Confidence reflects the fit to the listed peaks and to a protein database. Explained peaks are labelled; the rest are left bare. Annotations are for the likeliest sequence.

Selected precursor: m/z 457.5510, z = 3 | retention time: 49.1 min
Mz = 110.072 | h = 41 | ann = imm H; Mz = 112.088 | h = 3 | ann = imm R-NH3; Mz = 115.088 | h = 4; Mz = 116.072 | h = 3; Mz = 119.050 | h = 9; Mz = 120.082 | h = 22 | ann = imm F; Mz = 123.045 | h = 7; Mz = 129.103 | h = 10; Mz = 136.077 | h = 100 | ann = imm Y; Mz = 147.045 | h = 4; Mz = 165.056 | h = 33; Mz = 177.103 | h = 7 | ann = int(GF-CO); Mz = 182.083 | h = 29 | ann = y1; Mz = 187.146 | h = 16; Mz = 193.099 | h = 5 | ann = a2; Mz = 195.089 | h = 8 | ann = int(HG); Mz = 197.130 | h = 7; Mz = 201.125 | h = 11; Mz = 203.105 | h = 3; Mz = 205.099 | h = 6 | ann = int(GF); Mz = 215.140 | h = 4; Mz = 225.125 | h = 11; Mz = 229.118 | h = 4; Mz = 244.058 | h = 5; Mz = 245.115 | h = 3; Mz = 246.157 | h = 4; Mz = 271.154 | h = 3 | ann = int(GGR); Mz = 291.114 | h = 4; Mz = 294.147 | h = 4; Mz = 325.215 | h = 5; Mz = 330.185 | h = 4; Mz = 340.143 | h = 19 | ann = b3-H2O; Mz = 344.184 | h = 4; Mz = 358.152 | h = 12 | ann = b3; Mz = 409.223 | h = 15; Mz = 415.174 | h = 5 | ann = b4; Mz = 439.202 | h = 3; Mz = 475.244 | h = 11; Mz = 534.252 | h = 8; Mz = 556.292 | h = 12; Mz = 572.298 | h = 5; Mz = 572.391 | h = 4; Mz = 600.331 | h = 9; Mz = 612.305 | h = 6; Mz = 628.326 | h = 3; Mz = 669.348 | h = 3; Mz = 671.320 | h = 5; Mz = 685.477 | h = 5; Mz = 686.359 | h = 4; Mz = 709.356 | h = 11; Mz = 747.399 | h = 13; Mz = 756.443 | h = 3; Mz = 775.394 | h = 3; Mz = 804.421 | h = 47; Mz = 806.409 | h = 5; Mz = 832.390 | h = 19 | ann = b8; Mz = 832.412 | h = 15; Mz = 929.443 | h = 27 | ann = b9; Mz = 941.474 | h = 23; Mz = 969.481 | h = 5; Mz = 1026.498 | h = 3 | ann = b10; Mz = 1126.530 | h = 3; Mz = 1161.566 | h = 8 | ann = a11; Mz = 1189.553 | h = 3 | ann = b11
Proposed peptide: GYHGFGGRPPYY (prob. 0.95)
Modified residues: none; Theoretical neutral mass: 1369.6204 Da; Share of listed intensity explained: 46%; Backbone bonds with an ion: 6 of 11; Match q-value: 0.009; Protein's organism: Homo sapiens; Observed mass: 1369.631 Da; Order taken from the database: G1-H3, F5-R8

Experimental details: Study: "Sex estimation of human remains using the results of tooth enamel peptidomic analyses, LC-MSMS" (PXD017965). The sample is from Homo sapiens. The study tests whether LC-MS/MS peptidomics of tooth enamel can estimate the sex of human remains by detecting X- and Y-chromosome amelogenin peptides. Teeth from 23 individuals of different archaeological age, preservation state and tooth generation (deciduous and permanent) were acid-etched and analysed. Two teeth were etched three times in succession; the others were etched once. The sample: material: tooth enamel (archaeological remains). No protease was added before measurement. The instrument was Q Exactive.